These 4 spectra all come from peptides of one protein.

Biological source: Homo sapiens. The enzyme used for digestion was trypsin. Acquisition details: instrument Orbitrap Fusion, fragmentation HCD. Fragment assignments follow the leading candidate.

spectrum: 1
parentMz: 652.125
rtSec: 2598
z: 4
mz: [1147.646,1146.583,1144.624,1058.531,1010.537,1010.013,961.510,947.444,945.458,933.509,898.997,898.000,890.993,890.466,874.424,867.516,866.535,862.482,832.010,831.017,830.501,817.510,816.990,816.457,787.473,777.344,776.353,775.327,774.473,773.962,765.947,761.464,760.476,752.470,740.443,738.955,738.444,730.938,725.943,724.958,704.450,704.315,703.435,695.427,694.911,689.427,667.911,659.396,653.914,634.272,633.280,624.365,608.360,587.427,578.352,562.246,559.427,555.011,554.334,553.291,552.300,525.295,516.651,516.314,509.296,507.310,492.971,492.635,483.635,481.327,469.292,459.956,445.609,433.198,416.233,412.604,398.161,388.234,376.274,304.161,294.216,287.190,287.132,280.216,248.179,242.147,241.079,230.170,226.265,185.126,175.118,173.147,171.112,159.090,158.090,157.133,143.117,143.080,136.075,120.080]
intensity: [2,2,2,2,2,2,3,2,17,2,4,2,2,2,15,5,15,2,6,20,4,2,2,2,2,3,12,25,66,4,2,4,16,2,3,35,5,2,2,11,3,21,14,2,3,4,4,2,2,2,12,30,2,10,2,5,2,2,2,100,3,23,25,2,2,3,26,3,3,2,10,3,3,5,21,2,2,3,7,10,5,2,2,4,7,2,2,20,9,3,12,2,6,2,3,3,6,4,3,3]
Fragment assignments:
m/z 175.118: y1
m/z 304.161: y2
m/z 433.198: y3
m/z 562.246: y4
m/z 633.280: y5
m/z 704.315: y6
m/z 874.424: y8
m/z 945.458: y9
m/z 1058.531: y10
m/z 961.510: y20(2+)
m/z 587.427: b1
m/z 294.216: b1(2+)
m/z 667.911: b9(2+)
m/z 445.609: b9(3+)
m/z 703.435: b10(2+)
m/z 469.292: b10(3+)
m/z 738.955: b11(2+)
m/z 492.971: b11(3+)
m/z 774.473: b12(2+)
m/z 516.651: b12(3+)
m/z 831.017: b13(2+)
m/z 866.535: b14(2+)
m/z 158.090: y1-NH3
m/z 287.132: y2-NH3
m/z 659.396: b9-NH3(2+)
m/z 694.911: b10-NH3(2+)
m/z 765.947: b12-NH3(2+)
m/z 559.427: a1
m/z 143.080: internal AA
m/z 143.117: internal AV-CO
m/z 157.133: internal AI-CO
m/z 171.112: internal AV
m/z 185.126: internal AI
m/z 242.147: internal AVA
m/z 230.170: tag ion
Candidate peptides: {"(tmt)-K(tmt)PPARPSAAAAAIAVAAAEEER": "near certain, 99%"}

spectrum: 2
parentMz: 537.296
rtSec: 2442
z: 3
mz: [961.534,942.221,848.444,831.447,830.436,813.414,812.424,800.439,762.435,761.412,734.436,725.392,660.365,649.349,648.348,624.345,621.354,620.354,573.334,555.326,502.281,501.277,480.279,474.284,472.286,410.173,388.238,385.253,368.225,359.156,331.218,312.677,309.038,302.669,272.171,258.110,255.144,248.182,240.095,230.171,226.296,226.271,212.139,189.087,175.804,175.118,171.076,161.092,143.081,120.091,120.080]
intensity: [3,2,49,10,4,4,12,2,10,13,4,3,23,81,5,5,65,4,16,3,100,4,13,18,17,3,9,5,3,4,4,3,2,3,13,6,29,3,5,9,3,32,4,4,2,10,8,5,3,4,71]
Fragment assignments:
m/z 175.118: y1
m/z 272.171: y2
m/z 385.253: y3
m/z 472.286: y4
m/z 573.334: y5
m/z 660.365: y6
m/z 761.412: y7
m/z 848.444: y8
m/z 961.534: y9
m/z 331.218: b1
m/z 388.238: b2
m/z 502.281: b3
m/z 649.349: b4
m/z 762.435: b5
m/z 255.144: y2-NH3
m/z 368.225: y3-NH3
m/z 555.326: y5-H2O
m/z 830.436: y8-H2O
m/z 831.447: b6-H2O
m/z 474.284: a3
m/z 621.354: a4
m/z 734.436: a5
m/z 161.092: internal ST-CO
m/z 171.076: internal ST-H2O
m/z 189.087: internal ST
m/z 120.080: immonium F
m/z 230.171: tag ion
Candidate peptides: {"(tmt)-TGNFISTSTSLPR": "near certain, 99%"}

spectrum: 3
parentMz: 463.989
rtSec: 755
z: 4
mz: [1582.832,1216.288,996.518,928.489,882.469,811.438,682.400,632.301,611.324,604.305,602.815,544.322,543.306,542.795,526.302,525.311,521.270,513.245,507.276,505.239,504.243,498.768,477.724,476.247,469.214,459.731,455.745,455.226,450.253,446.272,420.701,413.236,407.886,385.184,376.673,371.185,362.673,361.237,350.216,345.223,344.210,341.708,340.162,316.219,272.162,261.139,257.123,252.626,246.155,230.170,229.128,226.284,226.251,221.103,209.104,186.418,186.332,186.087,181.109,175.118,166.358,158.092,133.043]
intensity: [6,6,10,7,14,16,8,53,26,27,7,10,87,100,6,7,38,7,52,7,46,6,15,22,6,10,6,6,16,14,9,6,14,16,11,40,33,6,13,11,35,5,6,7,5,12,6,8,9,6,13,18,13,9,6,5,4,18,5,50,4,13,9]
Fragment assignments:
m/z 175.118: y1
m/z 246.155: y2
m/z 345.223: y3
m/z 446.272: y4
m/z 272.162: y5(2+)
m/z 350.216: y6(2+)
m/z 450.253: y8(2+)
m/z 507.276: y9(2+)
m/z 542.795: y10(2+)
m/z 611.324: y11(2+)
m/z 407.886: y11(3+)
m/z 344.210: b1
m/z 504.243: b2
m/z 632.301: b3
m/z 385.184: b4(2+)
m/z 420.701: b5(2+)
m/z 477.724: b6(2+)
m/z 513.245: b7(2+)
m/z 158.092: y1-NH3
m/z 229.128: y2-NH3
m/z 525.311: y5-H2O
m/z 526.302: y5-NH3
m/z 682.400: y6-NH3
m/z 811.438: y7-NH3
m/z 882.469: y8-NH3
m/z 996.518: y9-NH3
m/z 498.768: y9-NH3(2+)
m/z 602.815: y11-NH3(2+)
m/z 376.673: b4-NH3(2+)
m/z 469.214: b6-NH3(2+)
m/z 316.219: a1
m/z 476.247: a2
m/z 604.305: a3
m/z 459.731: precursor-NH3(4+)
m/z 181.109: internal HA-CO
m/z 186.087: internal AN
m/z 209.104: internal HA
m/z 257.123: internal ANA
m/z 133.043: immonium C(cam)
m/z 230.170: tag ion
Candidate peptides: {"(tmt)-NC(cam)QHANAERPTVAR": "near certain, 99%"}

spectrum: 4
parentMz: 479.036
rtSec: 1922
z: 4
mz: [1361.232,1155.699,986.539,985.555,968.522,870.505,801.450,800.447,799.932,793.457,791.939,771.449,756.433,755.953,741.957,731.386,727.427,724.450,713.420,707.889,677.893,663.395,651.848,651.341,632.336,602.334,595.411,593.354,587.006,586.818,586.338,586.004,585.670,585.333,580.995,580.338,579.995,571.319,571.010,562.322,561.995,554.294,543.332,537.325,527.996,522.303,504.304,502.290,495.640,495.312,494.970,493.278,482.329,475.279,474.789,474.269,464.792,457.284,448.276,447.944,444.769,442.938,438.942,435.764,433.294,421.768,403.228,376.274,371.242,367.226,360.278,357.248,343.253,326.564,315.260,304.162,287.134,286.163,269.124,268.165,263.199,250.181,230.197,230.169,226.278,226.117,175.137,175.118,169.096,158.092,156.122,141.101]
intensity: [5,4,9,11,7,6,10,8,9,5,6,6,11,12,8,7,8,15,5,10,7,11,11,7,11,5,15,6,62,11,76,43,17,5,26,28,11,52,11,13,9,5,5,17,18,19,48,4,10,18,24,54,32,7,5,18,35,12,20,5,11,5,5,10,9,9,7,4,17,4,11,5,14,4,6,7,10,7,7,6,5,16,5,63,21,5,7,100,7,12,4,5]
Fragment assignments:
m/z 175.118: y1
m/z 304.162: y2
m/z 403.228: y3
m/z 474.269: y4
m/z 571.319: y5
m/z 286.163: y5(2+)
m/z 464.792: y6(2+)
m/z 522.303: y7(2+)
m/z 586.818: y8(2+)
m/z 651.341: y9(2+)
m/z 707.889: y10(2+)
m/z 343.253: b1
m/z 250.181: b2(2+)
m/z 371.242: b4(2+)
m/z 435.764: b5(2+)
m/z 985.555: b6
m/z 493.278: b6(2+)
m/z 448.276: b7(3+)
m/z 755.953: b9(2+)
m/z 504.304: b9(3+)
m/z 537.325: b10(3+)
m/z 580.338: b11(3+)
m/z 158.092: y1-NH3
m/z 287.134: y2-NH3
m/z 554.294: y5-NH3
m/z 482.329: b2-NH3
m/z 595.411: b3-NH3
m/z 724.450: b4-NH3
m/z 968.522: b6-NH3
m/z 663.395: b7-NH3(2+)
m/z 315.260: a1
m/z 141.101: internal PA-CO
m/z 169.096: internal PA
m/z 268.165: internal PAV
m/z 602.334: internal EDK(tmt)
m/z 230.169: tag ion
m/z 651.848: y9(2+) iso1
Candidate peptides: {"(tmt)-LRLEEDK(tmt)PAVER": "near certain, 99%"}

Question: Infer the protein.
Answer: U3 small nucleolar RNA-associated protein 18 homolog (UTP18, Q9Y5J1).

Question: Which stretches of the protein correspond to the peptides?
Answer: KPPARPSAAAAAIAVAAAEEER (49-70), LRLEEDKPAVER (78-89), TGNFISTSTSLPR (221-233), NCQHANAERPTVAR (240-253).

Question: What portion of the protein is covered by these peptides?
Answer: 11%, that is 61 of 556 residues.